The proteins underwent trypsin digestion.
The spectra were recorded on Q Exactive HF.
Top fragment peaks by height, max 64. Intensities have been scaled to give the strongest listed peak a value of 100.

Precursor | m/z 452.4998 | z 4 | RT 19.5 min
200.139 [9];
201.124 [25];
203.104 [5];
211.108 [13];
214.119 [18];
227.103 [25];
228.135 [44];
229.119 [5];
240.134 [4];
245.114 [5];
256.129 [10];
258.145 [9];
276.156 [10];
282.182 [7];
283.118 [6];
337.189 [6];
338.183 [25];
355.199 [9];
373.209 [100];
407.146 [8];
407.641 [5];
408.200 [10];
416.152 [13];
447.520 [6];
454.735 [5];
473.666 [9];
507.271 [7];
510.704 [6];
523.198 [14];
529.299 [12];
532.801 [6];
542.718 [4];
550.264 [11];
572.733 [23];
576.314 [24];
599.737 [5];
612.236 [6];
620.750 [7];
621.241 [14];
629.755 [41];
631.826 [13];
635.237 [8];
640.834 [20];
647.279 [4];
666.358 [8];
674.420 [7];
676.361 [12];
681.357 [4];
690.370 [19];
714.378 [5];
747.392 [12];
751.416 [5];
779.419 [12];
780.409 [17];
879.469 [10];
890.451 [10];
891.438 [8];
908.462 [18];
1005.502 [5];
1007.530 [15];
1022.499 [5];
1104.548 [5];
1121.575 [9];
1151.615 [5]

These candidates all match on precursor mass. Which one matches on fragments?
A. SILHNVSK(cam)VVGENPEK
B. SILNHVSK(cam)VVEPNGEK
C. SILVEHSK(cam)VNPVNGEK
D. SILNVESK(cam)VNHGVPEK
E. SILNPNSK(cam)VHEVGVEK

The answer is SILNVESK(cam)VNHGVPEK, option D.

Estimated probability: 0.90
Explained peaks: y3 373.209; b2 201.124; y10++ 576.314; y11++ 640.834; y12++ 690.370; y7 780.409; y11-H2O++ 631.826; y13++ 747.392; y5 529.299; y2 276.156; VNHG internal 408.200; y8 879.469; y2-H2O 258.145; y3-H2O 355.199; y6 666.358; y9++ 532.801; y10 1151.615; y12-H2O++ 681.357